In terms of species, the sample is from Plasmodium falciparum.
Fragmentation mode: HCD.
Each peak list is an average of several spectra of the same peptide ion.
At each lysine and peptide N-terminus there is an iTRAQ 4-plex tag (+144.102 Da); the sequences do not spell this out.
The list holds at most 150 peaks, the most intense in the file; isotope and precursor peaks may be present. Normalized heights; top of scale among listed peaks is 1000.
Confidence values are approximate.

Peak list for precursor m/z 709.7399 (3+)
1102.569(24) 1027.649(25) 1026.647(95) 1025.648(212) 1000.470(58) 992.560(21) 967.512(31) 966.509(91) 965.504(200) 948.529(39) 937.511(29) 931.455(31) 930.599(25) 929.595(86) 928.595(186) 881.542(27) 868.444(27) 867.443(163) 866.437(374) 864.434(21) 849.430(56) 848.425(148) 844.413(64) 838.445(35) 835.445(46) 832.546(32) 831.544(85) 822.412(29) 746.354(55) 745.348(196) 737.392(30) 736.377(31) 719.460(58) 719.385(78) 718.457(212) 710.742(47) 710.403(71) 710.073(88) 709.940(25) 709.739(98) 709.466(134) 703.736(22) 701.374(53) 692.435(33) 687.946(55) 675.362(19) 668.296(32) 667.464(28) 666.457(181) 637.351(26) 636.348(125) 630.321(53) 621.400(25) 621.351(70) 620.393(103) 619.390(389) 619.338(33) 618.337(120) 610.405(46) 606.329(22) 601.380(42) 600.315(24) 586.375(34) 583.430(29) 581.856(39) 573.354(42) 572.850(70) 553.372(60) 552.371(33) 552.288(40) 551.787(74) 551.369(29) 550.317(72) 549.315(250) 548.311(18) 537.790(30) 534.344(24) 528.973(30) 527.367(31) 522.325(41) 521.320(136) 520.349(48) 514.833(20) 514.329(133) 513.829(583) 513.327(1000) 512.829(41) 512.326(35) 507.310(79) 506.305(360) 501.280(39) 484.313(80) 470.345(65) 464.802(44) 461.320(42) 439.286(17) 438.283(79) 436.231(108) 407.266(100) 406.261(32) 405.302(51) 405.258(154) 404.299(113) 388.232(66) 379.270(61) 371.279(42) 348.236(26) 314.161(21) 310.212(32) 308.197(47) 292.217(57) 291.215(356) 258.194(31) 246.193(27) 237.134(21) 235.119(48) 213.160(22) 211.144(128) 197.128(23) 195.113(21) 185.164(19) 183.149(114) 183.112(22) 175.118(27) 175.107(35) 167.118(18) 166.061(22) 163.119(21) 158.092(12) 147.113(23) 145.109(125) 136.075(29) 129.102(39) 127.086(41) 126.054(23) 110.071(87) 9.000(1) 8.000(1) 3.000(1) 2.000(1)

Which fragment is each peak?
291.215 [y1], 405.258 [y2], 506.305 [y3], 619.390 [y4], 718.457 [y5], 831.544 [y6], 928.595 [y7], 464.802 [y7++], 1025.648 [y8], 513.327 [y8++], 581.856 [y9++], 436.231 [b3], 549.315 [b4], 636.348 [b5], 737.392 [b6], 866.437 [b7], 965.504 [b8], 1102.569 [b9], 551.787 [b9++], 600.315 [b10++], 388.232 [y2-NH3], 601.380 [y4-H2O], 407.266 [y6-H2O++], 572.850 [y9-H2O++], 618.337 [b5-H2O], 719.385 [b6-H2O], 848.425 [b7-H2O], 521.320 [a4], 838.445 [a7], 937.511 [a8], 703.736 [parent-H2O+++], 709.739 [parent+++], 167.118 [internal PP-CO], 183.149 [internal PL-CO], 185.164 [internal LV-CO], 195.113 [internal PP], 211.144 [internal PL], 213.160 [internal LV], 235.119 [internal HP], 237.134 [internal VH], 308.197 [internal PPL], 310.212 [internal PLV], 520.349 [internal PPLVL], 621.400 [internal PPLVLT], 110.071 [immonium H], 145.109 [intact tag], 292.217 [y1 13C], 406.261 [y2 13C], 507.310 [y3 13C], 513.829 [y8++ 13C], 514.329 [y8++ 13C2], 514.833 [y8++ 13C3], 522.325 [a4 13C], 550.317 [b4 13C], 552.288 [b9++ 13C], 573.354 [y9-H2O++ 13C], 619.338 [b5-H2O 13C], 620.393 [y4 13C], 637.351 [b5 13C], 710.073 [parent+++ 13C], 710.403 [parent+++ 13C2], 710.742 [parent+++ 13C3], 719.460 [y5 13C], 832.546 [y6 13C], 849.430 [b7-H2O 13C], 867.443 [b7 13C], 868.444 [b7 13C2], 929.595 [y7 13C], 930.599 [y7 13C2], 966.509 [b8 13C], 967.512 [b8 13C2], 1026.647 [y8 13C], 1027.649 [y8 13C2]

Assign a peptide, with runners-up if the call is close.
FSGLSTEVHPPLVLTNK [very strong, 99%]

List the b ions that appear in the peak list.
b3, b4, b5, b6, b7, b8, b9 and b10.

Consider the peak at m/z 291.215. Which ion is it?
The peak at m/z 291.215 is y1: the last residue (K), charge 1+.

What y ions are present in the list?
y1, y2, y3, y4, y5, y6, y7, y8 and y9.